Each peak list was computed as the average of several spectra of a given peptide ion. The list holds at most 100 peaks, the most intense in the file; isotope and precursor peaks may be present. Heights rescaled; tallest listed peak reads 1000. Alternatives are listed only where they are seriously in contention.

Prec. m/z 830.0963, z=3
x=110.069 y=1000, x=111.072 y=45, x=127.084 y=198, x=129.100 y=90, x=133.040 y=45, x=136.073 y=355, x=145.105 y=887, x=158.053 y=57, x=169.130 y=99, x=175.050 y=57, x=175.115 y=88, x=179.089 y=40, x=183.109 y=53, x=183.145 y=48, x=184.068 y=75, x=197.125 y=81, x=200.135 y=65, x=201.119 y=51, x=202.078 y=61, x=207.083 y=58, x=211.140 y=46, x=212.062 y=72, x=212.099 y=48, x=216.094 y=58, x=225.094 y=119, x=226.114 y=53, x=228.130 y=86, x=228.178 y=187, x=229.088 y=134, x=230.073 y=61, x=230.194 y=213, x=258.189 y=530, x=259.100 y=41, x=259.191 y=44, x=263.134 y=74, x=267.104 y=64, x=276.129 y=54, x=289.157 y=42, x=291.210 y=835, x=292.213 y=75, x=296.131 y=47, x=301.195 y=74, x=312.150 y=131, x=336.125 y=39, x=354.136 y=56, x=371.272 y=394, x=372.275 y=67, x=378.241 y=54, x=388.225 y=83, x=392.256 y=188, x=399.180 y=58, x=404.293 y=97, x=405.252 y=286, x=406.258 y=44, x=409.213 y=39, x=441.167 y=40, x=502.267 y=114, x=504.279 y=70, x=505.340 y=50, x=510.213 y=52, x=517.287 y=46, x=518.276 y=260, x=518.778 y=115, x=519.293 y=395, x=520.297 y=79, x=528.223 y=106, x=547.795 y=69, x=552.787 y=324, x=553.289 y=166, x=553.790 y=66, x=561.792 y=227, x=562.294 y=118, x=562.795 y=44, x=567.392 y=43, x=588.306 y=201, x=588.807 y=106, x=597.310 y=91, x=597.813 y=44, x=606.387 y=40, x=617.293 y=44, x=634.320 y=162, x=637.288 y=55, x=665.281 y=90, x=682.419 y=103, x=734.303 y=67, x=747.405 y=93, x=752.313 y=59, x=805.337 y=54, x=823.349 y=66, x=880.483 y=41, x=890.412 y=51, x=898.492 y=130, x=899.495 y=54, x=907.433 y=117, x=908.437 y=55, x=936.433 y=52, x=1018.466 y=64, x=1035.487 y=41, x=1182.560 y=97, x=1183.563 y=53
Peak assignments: y1 +K[iTRAQ4plex] 291.210, y2 +N 405.252, y3 +N 519.293, y4 +D 634.320, y5 +L 747.405, y6 +C[Carbamidomethyl] 907.433, y7 +Q 1035.487, y8 +F 1182.560, b1 +[iTRAQ4plex]-I 258.189, b2 +I 371.272, b4 +PV 567.392, b5 +D 682.419, b7 +SE 898.492, b8²⁺ +H 518.276, b9²⁺ +S 561.792, b10²⁺ +A 597.310, y2-NH3 388.225, y3-NH3 502.267, y4-NH3 617.293, y6-NH3 890.412, y7-NH3 1018.466, b7-H2O 880.483, b9-H2O²⁺ 552.787, b10-H2O²⁺ 588.306, a1 230.194, internal-PV-CO 169.130, internal-IP-CO 183.145, internal-PV 197.125, internal-DN-CO 202.078, internal-HS-H2O 207.083, internal-IP 211.140, internal-HS 225.094, internal-NN 229.088, internal-DN 230.073, internal-EH 267.104, internal-FQ 276.129, internal-HSA 296.131, internal-PVD 312.150, internal-SEH-H2O 336.125, internal-SEH 354.136, internal-PVDS 399.180, internal-HSAI 409.213, internal-SEHS 441.167, internal-PVDSE 528.223, internal-PVDSEH 665.281, imm(H) 110.069, imm(C(cam)) 133.040, whole tag 145.105, imm(H) isotope 111.072, b1 isotope 259.191, y1 isotope 292.213, b2 isotope 372.275, y2 isotope 406.258, b8²⁺ isotope 518.778, y3 isotope 520.297, b9-H2O²⁺ isotope 553.289, b9-H2O²⁺ 2nd isotope 553.790, b9²⁺ isotope 562.294, b9²⁺ 2nd isotope 562.795, b10-H2O²⁺ isotope 588.807, b10²⁺ isotope 597.813, b7 isotope 899.495, y6 isotope 908.437, y8 isotope 1183.563
Call: [iTRAQ4plex]-IIPVDSEHSAIFQC[Carbamidomethyl]LDNNK[iTRAQ4plex] 99%
Modifications: an iTRAQ 4-plex tag on the N-terminus, carbamidomethylation on C14 and an iTRAQ 4-plex tag on K19
Share of listed intensity explained: 77%
Backbone bonds with an ion: 16 of 18
Source protein: 1-deoxy-D-xylulose 5-phosphate reductoisomerase, apicoplastic (DXR, Q8IKG4)
Taxon: Plasmodium falciparum
Residues whose order the peaks leave open: P3-V4, S6-E7

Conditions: The sample comes from Plasmodium falciparum. Fragmentation mode: HCD.